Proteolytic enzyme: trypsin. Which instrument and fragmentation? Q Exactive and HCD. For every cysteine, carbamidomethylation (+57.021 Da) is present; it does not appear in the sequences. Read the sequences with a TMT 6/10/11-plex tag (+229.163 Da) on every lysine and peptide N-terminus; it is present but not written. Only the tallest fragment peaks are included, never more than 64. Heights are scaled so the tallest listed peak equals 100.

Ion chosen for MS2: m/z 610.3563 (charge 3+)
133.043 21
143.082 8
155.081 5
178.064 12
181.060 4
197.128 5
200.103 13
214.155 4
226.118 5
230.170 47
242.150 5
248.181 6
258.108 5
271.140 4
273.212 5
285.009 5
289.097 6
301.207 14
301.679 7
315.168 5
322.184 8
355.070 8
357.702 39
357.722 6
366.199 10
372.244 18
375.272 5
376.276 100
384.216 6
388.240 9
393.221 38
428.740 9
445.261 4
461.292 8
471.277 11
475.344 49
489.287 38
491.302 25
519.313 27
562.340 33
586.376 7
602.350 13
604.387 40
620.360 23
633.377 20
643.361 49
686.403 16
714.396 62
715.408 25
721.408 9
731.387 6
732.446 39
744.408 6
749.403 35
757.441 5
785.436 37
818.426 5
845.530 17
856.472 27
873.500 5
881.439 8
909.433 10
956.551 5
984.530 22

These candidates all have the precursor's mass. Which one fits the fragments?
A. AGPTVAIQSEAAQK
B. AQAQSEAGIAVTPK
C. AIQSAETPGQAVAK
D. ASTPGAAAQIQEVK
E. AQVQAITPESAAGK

Candidate D. How many b and y ions match? 2 for A, 2 for B, 2 for C, 14 for D and 2 for E.

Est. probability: 99%
Ions assigned:
internal AA	143.082
internal PG	155.081
internal AQ	200.103
internal QI-CO	214.155
internal PGA	226.118
tag ion	230.170
internal QI	242.150
internal QE	258.108
internal AAQ	271.140
a1	273.212
b1	301.207
y4-H2O 2+	357.722
y1	376.276
b2	388.240
a3	461.292
b3-H2O	471.277
y2	475.344
b3	489.287
y3-H2O	586.376
y3	604.387
b5	643.361
a6	686.403
b6	714.396
y12 2+	721.408
y4	732.446
a7	757.441
b7	785.436
y5	845.530
b8	856.472
b9	984.530